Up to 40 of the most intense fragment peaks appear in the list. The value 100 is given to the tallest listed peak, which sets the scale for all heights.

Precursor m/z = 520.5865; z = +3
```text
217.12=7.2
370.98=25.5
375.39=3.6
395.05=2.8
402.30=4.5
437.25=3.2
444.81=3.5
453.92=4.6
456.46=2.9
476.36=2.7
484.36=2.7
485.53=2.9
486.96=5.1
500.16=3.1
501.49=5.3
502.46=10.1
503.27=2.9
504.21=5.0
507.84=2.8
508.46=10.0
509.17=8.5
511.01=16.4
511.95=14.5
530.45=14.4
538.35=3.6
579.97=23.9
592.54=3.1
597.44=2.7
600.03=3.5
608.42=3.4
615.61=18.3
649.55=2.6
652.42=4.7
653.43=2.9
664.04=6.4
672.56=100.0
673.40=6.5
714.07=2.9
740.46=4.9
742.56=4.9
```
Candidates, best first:
- SENAVSVHQPYNSK | 0.99
Chemical formula: C66H102N20O24
Precursor error: +0.1 ppm
Share of listed intensity explained: 50%
From protein: Acyl-CoA dehydrogenase family member 9, mitochondrial (A0A8W8LL99)
Location: 514-527
Species: Magallana gigas
Neutral mass: 1558.738 Da
Termini: one end was not made by the enzyme
Peaks accounted for: y5 at 608.42 | y7^2 at 437.25 | y8^2 at 486.96 | y9^2 at 530.45 | y10^2 at 579.97 | y11^2 at 615.61 | y12^2 at 672.56 | b2 at 217.12 | b4 at 402.30

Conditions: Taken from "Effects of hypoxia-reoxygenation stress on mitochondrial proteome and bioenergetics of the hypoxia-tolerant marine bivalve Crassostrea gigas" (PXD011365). The sample was sourced from Magallana gigas. Sample details: material: gill mitochondria; extract: phosphoprotein-enriched mitochondrial proteins. Cleaved with trypsin. Low-resolution MS/MS; allow 0.5 m/z on fragment masses.